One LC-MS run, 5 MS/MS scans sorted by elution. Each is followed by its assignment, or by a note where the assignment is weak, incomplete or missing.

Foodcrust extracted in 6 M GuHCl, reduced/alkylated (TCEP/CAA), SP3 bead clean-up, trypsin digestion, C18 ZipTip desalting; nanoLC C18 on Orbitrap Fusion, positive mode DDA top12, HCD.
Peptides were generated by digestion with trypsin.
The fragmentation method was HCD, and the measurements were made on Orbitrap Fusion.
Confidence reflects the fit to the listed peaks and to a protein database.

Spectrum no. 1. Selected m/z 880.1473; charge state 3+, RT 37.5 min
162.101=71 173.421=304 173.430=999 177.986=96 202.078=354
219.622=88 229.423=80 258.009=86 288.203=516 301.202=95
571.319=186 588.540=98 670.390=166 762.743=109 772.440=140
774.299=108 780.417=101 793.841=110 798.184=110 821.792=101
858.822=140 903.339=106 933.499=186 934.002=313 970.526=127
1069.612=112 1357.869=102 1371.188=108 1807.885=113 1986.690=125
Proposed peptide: IKANVM(+15.99)VPGDIVEVSVGDKVPADIR isolated at M+1
Posterior probability: 0.90
Modifications: oxidation on M6; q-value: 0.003; Taxon: Salmo salar
Assigned peaks:
m/z 288.203: y2+
m/z 571.319: y5+
m/z 670.390: y6+
m/z 772.440: b7+
m/z 933.499: y18++
m/z 934.002: y18++ M+1
m/z 970.526: y9+
m/z 1069.612: y10+

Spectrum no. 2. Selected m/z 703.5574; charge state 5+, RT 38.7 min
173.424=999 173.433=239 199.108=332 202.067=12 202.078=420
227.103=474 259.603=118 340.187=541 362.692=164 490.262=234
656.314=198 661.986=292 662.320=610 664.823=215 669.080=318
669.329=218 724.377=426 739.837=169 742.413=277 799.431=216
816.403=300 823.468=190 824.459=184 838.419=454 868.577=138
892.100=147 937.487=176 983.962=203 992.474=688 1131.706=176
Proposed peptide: QKDGLSLVPELYSVPADKVDEEYVNPHSVER isolated at M+1
Posterior probability: 0.60
Assigned peaks:
m/z 340.187: internal PEL
m/z 362.692: y6++
m/z 490.262: y4+
m/z 661.986: y17+++
m/z 662.320: y17+++ M+1
m/z 724.377: y6+
m/z 742.413: b7+
m/z 823.468: b8-H2O+
m/z 824.459: b8-NH3+
m/z 838.419: y7+
m/z 937.487: y8+
m/z 983.962: y17-NH3++
m/z 992.474: y17++

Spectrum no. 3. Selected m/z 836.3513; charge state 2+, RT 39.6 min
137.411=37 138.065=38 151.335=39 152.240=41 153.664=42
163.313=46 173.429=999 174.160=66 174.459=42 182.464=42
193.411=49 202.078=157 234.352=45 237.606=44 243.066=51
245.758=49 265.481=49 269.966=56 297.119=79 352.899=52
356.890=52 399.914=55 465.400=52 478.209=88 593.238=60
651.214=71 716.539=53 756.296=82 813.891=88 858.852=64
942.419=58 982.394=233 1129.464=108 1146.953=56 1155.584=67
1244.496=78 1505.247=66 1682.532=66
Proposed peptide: EQGLDFPEYDGMDR
Posterior probability: 0.90
Modifications: none; Precursor mass error: -0.1 ppm; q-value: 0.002; Taxon: Salmo salar; Peptide ends: one end was not made by the enzyme
Assigned peaks:
m/z 297.119: b3-H2O+
m/z 478.209: y4+
m/z 593.238: y5+
m/z 756.296: y6+
m/z 982.394: y8+
m/z 1129.464: y9+
m/z 1244.496: y10+

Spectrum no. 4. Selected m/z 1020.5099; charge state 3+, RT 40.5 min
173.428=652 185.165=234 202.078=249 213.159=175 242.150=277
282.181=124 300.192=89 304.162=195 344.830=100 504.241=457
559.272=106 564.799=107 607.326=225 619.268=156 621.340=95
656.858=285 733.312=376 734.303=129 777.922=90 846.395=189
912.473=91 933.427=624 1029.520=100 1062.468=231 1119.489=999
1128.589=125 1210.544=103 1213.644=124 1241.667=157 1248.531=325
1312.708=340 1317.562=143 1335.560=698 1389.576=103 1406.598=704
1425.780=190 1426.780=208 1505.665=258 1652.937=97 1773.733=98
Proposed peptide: LVSLTQEKNDLALQVASEGESLNDAEER isolated at M+1
Posterior probability: 0.95
Modifications: none; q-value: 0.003
Assigned peaks:
m/z 185.165: a2+
m/z 213.159: b2+
m/z 242.150: internal LQ
m/z 282.181: b3-H2O+
m/z 300.192: b3+
m/z 304.162: y2+
m/z 504.241: y4+
m/z 564.799: b10++
m/z 619.268: y5+
m/z 621.340: b11++
m/z 656.858: b12++
m/z 733.312: y6+
m/z 846.395: y7+
m/z 933.427: y8+
m/z 1062.468: y9+
m/z 1119.489: y10+
m/z 1128.589: b10+
m/z 1241.667: b11+
m/z 1248.531: y11+
m/z 1312.708: b12+
m/z 1317.562: y12-H2O+
m/z 1335.560: y12+
m/z 1389.576: y13-NH3+
m/z 1406.598: y13+
m/z 1505.665: y14+

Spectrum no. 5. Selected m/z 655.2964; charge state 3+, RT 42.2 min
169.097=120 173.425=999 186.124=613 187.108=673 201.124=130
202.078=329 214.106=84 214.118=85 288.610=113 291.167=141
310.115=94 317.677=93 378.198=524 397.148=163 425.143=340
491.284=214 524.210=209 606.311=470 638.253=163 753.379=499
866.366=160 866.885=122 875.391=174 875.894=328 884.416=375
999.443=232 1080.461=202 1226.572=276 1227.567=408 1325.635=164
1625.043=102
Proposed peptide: NVDGDHVN(+0.98)LDMFDISGSK
Posterior probability: 0.85
Modifications: deamidation on N8; Precursor mass error: +2.3 ppm; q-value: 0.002; Taxon: Salmo salar
Assigned peaks:
m/z 186.124: a2+
m/z 201.124: internal IS
m/z 214.118: b2+
m/z 291.167: y3+
m/z 310.115: internal GDH
m/z 378.198: y4+
m/z 425.143: internal DGDH
m/z 491.284: y5+
m/z 606.311: y6+
m/z 638.253: b6+
m/z 753.379: y7+
m/z 866.885: y16-H2O++
m/z 875.894: y16++
m/z 884.416: y8+
m/z 999.443: y9+
m/z 1080.461: b10+
m/z 1227.567: y11+